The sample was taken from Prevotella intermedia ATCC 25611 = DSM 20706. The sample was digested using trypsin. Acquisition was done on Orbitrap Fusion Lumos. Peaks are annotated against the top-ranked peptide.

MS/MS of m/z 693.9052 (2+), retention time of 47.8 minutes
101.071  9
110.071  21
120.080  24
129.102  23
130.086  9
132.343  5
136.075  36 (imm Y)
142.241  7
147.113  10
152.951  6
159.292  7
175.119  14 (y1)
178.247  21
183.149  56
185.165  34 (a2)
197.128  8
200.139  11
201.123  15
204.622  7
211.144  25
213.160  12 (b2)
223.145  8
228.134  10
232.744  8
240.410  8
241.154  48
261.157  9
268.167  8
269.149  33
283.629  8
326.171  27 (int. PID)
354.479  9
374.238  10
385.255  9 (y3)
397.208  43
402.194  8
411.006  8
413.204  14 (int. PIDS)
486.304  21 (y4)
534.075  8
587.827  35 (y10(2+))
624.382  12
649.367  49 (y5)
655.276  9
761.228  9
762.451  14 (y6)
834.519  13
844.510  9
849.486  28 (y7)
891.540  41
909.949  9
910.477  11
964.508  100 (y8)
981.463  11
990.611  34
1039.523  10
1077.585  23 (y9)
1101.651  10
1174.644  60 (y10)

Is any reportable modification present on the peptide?
Modifications to report: none.

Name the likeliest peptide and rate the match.
1) VLPIDSIYTPIR, secure, 99%

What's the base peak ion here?
That peak, m/z 964.508, is y8: the last 8 residues (DSIYTPIR), charge 1+.

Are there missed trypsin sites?
No missed cleavages.